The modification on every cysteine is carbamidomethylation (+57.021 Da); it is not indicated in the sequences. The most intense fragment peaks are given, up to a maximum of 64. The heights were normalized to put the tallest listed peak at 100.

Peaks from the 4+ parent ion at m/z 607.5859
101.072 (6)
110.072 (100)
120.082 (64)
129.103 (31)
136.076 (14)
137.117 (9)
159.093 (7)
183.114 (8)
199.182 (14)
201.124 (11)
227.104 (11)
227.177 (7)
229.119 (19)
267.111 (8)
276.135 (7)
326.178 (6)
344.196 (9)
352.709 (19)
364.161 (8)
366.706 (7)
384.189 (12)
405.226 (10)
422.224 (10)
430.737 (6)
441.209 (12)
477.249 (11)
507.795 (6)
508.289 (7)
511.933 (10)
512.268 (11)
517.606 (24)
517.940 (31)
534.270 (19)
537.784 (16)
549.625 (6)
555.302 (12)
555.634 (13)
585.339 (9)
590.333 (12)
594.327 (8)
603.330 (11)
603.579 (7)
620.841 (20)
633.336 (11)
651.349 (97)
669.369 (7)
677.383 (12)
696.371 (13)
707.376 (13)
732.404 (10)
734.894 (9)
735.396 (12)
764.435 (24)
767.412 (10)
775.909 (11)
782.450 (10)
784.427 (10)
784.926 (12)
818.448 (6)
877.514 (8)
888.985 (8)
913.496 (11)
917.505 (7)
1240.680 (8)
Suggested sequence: KGGKDVFQVDIPEHLIPLGHEV
Estimated confidence: 99%
Alternatives: none
Mods: none | Formula: C111H175N29O32 | Error: +7.7 ppm | Share of listed intensity explained: 78% | Cleavages seen: 12 of 21 | Neutral mass: 2426.314 Da
Fragment annotation: y3 = 384.189, y4 = 441.209, y6 = 651.349, y6++ = 326.178, y7 = 764.435, y8 = 877.514, y9++ = 507.795, y11 = 1240.680, y11++ = 620.841, y12++ = 677.383, y13++ = 734.894, y14++ = 784.427, b6 = 585.339, b7 = 732.404, b7++ = 366.706, b8++ = 430.737, b10++ = 537.784, b11++ = 594.327, b13++ = 707.376, b14++ = 775.909, b14+++ = 517.606, b15+++ = 555.302, b16++ = 888.985, y2-H2O = 229.119, y6-H2O = 633.336, b8-NH3++ = 422.224, precursor-NH3++++ = 603.330, LI-CO internal = 199.182, PE internal = 227.104, LI internal = 227.177, EH internal = 267.111, FQ internal = 276.135, PEH internal = 364.161, PLGH internal = 405.226, IPEH internal = 477.249, PLGHE internal = 534.270, PEHLI internal = 590.333, immonium Q = 101.072, immonium H = 110.072, immonium F = 120.082, b14+++ 13C = 517.940, b15+++ 13C = 555.634, precursor-NH3++++ 13C = 603.579, y13++ 13C = 735.396, y14++ 13C = 784.926

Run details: Organism: Homo sapiens. The sample: extract: whole proteome; method: triplex SILAC (light/medium/heavy), basic reversed-phase fractionation, Q Exactive; silac mix: light DMSO, medium lenalidomide 1 uM, heavy lenalidomide 10 uM; fraction: 14. Spectra were acquired by HCD fragmentation.